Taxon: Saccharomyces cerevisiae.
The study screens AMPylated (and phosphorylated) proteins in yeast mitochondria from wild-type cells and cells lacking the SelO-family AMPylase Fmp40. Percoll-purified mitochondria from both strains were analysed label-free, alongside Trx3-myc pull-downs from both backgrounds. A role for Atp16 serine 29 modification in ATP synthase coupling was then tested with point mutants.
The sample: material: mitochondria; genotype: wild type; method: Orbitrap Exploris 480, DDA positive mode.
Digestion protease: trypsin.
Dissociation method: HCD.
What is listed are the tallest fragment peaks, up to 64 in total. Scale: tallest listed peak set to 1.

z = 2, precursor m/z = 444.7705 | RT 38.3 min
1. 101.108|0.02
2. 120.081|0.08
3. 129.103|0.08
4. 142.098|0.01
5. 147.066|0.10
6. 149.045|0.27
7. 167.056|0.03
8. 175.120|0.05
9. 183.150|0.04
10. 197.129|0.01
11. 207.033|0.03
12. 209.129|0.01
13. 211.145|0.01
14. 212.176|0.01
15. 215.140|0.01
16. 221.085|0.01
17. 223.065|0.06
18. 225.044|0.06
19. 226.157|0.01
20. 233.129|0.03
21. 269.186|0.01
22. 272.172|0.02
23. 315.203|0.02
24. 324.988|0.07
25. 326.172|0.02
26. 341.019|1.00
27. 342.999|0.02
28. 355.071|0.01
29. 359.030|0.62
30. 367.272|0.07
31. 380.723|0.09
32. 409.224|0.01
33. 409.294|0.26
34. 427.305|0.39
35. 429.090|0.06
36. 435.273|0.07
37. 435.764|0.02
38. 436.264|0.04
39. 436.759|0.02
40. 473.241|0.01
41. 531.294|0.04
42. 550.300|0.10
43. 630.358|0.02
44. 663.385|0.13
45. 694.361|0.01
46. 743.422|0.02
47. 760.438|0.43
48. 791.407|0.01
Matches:
1) KPLDFLR [0.99]
Calculated mass: 887.5229 Da | Share of listed intensity explained: 23% | Backbone bonds with an ion: 5 of 6 | Protein match: Large ribosomal subunit protein bL33m (MRPL39, P36533) | Species: Saccharomyces cerevisiae
Labelled peaks:
y6	760.44
y5	663.39
y4	550.30
y6^2	380.72
F immonium	120.08
y3	435.27
y1	175.12
precursor-H2O^2	435.76
a1	101.11
PLD internal	326.17
b2-NH3	209.13
b2	226.16
PLDF internal	473.24